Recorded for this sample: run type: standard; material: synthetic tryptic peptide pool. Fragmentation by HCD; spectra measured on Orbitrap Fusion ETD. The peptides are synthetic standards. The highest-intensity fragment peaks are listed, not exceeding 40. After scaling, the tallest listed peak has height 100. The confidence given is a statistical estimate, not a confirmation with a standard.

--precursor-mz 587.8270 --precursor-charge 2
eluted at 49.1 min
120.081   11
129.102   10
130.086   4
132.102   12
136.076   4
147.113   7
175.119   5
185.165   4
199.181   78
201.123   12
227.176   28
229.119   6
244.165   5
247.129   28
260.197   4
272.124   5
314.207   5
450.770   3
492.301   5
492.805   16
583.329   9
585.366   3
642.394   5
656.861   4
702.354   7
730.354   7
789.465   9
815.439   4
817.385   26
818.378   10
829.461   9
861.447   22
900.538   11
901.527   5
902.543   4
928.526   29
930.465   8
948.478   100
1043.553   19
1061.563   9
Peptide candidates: {"LISPRDFVDL": 0.99}
Precursor error: +0.1 ppm
Cleavages seen: 6 of 9
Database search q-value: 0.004
Precursor neutral mass: 1173.639 Da
Fragment ions:
- y1 +L, 132.10
- y2 +D, 247.13
- y7, 861.45
- y8 +S, 948.48
- y9 +I, 1061.56
- b2 +LI, 227.18
- b3 +S, 314.21
- b7, 829.46
- b8 +V, 928.53
- b9 +D, 1043.55
- y2-H2O, 229.12
- y8-H2O, 930.47
- a2, 199.18
- a8, 900.54
- int(IS), 201.12
- int(PRDFVD), 730.35
- imm(F), 120.08
- a8 iso1, 901.53
- a8 iso2, 902.54